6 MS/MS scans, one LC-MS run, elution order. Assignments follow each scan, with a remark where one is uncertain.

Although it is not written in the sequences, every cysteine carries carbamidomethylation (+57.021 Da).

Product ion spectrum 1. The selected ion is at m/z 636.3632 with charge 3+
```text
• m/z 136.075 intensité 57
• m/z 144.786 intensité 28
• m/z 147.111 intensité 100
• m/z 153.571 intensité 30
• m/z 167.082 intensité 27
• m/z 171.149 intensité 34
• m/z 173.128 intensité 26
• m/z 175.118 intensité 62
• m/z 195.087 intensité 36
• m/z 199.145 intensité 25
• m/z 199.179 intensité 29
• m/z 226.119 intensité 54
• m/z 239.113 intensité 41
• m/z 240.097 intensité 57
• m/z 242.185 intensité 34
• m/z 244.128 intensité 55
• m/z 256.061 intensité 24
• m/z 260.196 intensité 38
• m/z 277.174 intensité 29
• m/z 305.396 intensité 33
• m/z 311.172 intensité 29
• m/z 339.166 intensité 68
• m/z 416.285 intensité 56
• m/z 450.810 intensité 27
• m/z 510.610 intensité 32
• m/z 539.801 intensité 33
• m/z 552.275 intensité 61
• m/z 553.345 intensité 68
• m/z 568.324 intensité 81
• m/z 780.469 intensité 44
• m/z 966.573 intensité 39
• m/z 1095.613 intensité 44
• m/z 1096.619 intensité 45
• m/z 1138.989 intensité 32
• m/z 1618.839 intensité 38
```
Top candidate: QQVVDKIESVNLHGVLK via the M+1 peak, 0.90
Molecular formula: C84H144N24O26
Monoisotopic mass: 1905.0684 Da
Protein: RNA polymerase sigma factor SigA (rpoD, A0A0K2G9K6)
Measured neutral mass: 1906.068 Da (M+1 peak)
Residues the ladder does not order: Q1-I7, S9-V10, N11-L12, G14-V15
Explained peaks: 147.111 is y1; 171.149 is int. VV-CO; 195.087 is int. HG; 199.145 is int. VV; 239.113 is b2-H2O; 240.097 is b2-NH3; 242.185 is y2-H2O; 244.128 is int. DK; 260.196 is y2; 277.174 is y5++; 339.166 is b3-NH3; 416.285 is y4; 539.801 is y10-NH3++; 552.275 is b5-H2O; 553.345 is y5; 780.469 is y7; 966.573 is y9; 1095.613 is y10; 1096.619 is y10 isotope

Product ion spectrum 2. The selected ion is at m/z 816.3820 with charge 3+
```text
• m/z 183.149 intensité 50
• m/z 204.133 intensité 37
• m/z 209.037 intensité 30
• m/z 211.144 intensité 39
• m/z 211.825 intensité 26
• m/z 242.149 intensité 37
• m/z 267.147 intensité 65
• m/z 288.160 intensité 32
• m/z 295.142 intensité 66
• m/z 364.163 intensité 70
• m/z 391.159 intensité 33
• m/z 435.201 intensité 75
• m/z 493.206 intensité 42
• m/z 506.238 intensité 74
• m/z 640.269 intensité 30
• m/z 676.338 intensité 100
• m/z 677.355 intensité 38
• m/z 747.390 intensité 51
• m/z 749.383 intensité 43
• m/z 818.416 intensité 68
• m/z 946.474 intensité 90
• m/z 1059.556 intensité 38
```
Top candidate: FFEN(deam)FIAEQNM(ox)LGAAAGLAACGK, 0.45 / FFENFIAEQN(deam)M(ox)LGAAAGLAACGK, 0.25 / FFENFIAEQNM(ox)LGAAAGLAACGK via the M+1 peak, 0.10 / FFENFIAEQ(deam)NM(ox)LGAAAGLAACGK, 0.10
The 1 Da shift has two readings: isotope or deamidation.
Protein: Transketolase (Tktl, A0A0K2GG43)
Measured neutral mass: 2446.124 Da
Explained peaks under the best match: 204.133 is y2; 242.149 is int. LGA; 267.147 is a2; 295.142 is b2; 364.163 is y3; 435.201 is y4; 506.238 is y5; 676.338 is y7; 818.416 is y9; 946.474 is y11; 1059.556 is y12

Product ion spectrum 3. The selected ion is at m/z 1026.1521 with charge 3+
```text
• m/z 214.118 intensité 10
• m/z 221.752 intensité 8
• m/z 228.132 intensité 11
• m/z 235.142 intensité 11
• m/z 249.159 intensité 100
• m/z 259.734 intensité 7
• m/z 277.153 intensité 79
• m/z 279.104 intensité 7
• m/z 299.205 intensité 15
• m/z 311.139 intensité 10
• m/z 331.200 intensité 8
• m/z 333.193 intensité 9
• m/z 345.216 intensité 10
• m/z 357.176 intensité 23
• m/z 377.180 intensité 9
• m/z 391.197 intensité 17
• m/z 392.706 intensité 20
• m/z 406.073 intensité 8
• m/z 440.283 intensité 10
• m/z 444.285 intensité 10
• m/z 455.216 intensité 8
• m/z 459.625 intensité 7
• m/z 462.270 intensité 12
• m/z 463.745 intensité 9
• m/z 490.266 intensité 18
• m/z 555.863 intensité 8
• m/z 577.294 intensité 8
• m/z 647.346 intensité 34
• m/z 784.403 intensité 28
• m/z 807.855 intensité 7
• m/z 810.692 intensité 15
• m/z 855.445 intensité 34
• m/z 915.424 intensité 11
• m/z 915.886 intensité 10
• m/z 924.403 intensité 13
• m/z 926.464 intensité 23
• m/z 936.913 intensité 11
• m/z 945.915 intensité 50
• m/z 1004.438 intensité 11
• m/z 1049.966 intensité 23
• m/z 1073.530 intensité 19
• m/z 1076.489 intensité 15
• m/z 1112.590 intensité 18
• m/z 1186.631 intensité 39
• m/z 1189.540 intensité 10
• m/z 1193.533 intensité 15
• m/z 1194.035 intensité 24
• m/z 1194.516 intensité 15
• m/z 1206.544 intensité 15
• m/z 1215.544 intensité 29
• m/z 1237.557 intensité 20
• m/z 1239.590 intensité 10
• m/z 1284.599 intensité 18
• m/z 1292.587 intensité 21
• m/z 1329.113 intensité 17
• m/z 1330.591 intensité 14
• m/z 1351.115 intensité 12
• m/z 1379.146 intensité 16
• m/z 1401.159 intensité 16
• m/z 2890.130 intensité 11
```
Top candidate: IYVGGLPYSTTEQQLSDLFAAHGSVASAR, carrying a calcium ion in place of two protons (+37.947 Da) at an undetermined site, 0.40
Measured neutral mass: 3075.434 Da
Explained peaks: 214.118 is int. VGG; 228.132 is int. GGL; 249.159 is a2; 277.153 is b2; 333.193 is y3; 377.180 is int. YVGG; 392.706 is y8++; 462.270 is a5; 463.745 is y10++; 490.266 is b5; 647.346 is y7; 784.403 is y8; 855.445 is y9; 926.464 is y10; 1073.530 is y11; 1186.631 is y12; 1206.544 is b22-H2O++; 1215.544 is b22++; 1237.557 is y23++; 1351.115 is y26++

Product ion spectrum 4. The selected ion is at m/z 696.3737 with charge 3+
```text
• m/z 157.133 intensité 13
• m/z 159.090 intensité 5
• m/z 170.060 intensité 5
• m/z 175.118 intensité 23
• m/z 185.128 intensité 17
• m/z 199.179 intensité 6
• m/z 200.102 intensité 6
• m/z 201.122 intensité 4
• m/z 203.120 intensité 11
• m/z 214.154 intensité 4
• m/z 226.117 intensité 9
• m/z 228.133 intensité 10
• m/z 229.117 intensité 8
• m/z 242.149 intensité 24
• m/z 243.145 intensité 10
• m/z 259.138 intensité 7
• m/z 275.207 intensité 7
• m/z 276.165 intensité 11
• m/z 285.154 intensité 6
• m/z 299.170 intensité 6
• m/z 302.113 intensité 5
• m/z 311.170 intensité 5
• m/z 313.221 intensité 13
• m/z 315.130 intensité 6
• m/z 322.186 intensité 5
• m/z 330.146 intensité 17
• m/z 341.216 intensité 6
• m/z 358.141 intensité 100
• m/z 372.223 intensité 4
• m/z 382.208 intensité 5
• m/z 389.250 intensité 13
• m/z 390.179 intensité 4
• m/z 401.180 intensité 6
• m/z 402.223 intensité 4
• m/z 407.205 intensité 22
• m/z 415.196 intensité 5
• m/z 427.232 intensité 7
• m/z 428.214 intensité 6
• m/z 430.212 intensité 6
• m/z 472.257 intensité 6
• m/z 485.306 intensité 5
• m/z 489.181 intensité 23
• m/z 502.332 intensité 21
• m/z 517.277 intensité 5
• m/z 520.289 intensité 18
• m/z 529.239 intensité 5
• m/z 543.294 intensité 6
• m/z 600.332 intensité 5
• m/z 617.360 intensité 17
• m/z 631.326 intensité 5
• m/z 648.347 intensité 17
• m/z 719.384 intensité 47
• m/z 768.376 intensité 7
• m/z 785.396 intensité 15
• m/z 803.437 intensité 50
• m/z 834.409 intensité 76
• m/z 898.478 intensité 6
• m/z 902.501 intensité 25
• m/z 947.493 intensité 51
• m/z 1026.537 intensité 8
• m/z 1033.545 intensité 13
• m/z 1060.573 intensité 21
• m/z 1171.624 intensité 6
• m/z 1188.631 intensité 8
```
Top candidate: LAGVMAANGLQILDAQIMTR via the M+1 peak, 0.99
Molecular formula: C89H156N26O27S2
Monoisotopic mass: 2085.1075 Da
Protein: Bifunctional uridylyltransferase/uridylyl-removing enzyme (glnD, A0A0K2GAR8)
Measured neutral mass: 2086.099 Da (M+1 peak)
Residues the ladder does not order: L1-A2, A7-G9
Explained peaks: 157.133 is a2; 175.118 is y1; 185.128 is b2; 200.102 is int. AQ; 201.122 is int. LD-CO; 214.154 is a3; 228.133 is int. AGV; 229.117 is int. LD; 242.149 is b3; 259.138 is y2-NH3; 276.165 is y2; 285.154 is int. NGL; 299.170 is int. GLQ; 313.221 is a4; 315.130 is int. DAQ; 341.216 is b4; 390.179 is y3-NH3; 407.205 is y3; 428.214 is int. LDAQ; 472.257 is b5; 520.289 is y4; 543.294 is b6; 631.326 is y5-NH3; 648.347 is y5; 719.384 is y6; 785.396 is b9; 834.409 is y7; 898.478 is b10; 947.493 is y8; 1026.537 is b11; 1060.573 is y9; 1188.631 is y10

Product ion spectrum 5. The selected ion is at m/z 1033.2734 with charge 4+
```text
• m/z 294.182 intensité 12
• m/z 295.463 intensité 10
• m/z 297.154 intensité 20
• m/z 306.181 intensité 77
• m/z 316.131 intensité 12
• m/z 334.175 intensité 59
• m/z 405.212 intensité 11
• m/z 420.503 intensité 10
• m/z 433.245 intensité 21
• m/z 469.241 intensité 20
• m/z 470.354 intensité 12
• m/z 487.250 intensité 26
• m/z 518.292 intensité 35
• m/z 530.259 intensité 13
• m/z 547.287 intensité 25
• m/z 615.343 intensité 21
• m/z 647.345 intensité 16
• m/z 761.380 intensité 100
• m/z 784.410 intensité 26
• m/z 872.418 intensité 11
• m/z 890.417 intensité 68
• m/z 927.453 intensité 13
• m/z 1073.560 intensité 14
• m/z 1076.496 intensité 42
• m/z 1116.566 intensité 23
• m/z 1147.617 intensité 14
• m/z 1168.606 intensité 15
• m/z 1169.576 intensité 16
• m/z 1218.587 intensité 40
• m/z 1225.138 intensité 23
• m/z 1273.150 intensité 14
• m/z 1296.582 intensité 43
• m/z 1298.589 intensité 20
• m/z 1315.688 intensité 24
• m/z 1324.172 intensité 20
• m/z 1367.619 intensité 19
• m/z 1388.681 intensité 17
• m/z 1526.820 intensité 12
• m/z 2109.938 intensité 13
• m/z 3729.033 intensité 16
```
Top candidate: TGSGALKPPGSYPAQSLAVVTTHDLPTLAGYWEGADIETR via the M+3 peak, 0.90
Molecular formula: C184H284N48O60
Monoisotopic mass: 4126.0647 Da
Protein: 4-alpha-glucanotransferase (malQ, A0A0K2G9G5)
Measured neutral mass: 4129.064 Da (M+3 peak)
Residues the ladder does not order: T1-L6, P8-Y12, P13-D24, P26-T27, G30-Y31, G34-D36, E38-R40
Explained peaks: 297.154 is int. PAQ; 316.131 is int. WE; 405.212 is y3; 469.241 is b6-H2O; 487.250 is b6; 518.292 is y4; 615.343 is b7; 761.380 is y7; 872.418 is y8-H2O; 890.417 is y8; 1076.496 is y9; 1116.566 is b12; 1168.606 is b24++; 1225.138 is b25++; 1296.582 is y11; 1315.688 is b27-NH3++; 1324.172 is b27++; 1367.619 is y12

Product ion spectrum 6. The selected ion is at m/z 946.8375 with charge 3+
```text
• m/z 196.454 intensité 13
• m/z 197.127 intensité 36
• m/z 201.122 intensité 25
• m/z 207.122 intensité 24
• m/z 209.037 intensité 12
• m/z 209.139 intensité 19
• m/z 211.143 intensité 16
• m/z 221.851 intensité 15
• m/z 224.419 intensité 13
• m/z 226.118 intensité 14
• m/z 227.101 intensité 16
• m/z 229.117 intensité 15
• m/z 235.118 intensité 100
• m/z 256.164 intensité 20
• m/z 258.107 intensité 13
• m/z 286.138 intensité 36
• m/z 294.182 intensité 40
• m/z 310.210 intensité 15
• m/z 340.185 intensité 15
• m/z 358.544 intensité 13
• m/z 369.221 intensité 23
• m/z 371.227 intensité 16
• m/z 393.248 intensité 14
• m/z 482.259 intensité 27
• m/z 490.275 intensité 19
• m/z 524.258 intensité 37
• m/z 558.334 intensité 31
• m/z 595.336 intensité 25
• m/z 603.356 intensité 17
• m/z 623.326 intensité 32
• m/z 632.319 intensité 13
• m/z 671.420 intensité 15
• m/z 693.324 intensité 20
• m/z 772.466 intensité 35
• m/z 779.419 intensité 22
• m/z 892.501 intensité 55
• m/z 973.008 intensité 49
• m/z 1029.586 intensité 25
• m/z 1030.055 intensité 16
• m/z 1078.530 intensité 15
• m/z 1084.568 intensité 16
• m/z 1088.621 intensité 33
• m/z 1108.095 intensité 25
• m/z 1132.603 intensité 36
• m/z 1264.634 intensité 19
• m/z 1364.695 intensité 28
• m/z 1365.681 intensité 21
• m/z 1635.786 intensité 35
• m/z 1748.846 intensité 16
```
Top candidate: AAFPHVGVLPVIGDVTMPERVEEVFK via the M+2 peak, 0.90
Molecular formula: C131H206N32O36S
Monoisotopic mass: 2835.4993 Da
Protein: Putative polysaccharide biosynthesis protein EpsC (epsC, A0A0K2GFY8)
Measured neutral mass: 2837.491 Da (M+2 peak)
Residues the ladder does not order: A1-H5, G7-V8, P10-V11, G13-V15, P18-E23, F25-K26
Explained peaks: 197.127 is y3++; 256.164 is int. VGV; 286.138 is int. IGD; 294.182 is y2; 310.210 is int. VLP; 393.248 is y3; 482.259 is int. PVIGD; 490.275 is int. PHVGV; 524.258 is b5; 595.336 is a6; 603.356 is int. PHVGVL; 623.326 is b6; 632.319 is y10++; 779.419 is b8; 892.501 is b9; 973.008 is y17++; 1084.568 is b21-H2O++; 1088.621 is b11; 1132.603 is y9; 1364.695 is y11; 1635.786 is y14

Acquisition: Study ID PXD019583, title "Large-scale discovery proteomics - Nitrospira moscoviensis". Source organism: Nitrospira moscoviensis. Experimental condition: run type: fraction series; strain: M-1; genome: NZ_CP011801.1; material: cells; medium: NOB mineral salts medium with nitrite; setting: membrane bioreactor, steady state; extract: soluble protein fraction, high pH reversed-phase fractionated; fraction: high pH fraction 8. Proteins were digested with trypsin. Which instrument? Q Exactive.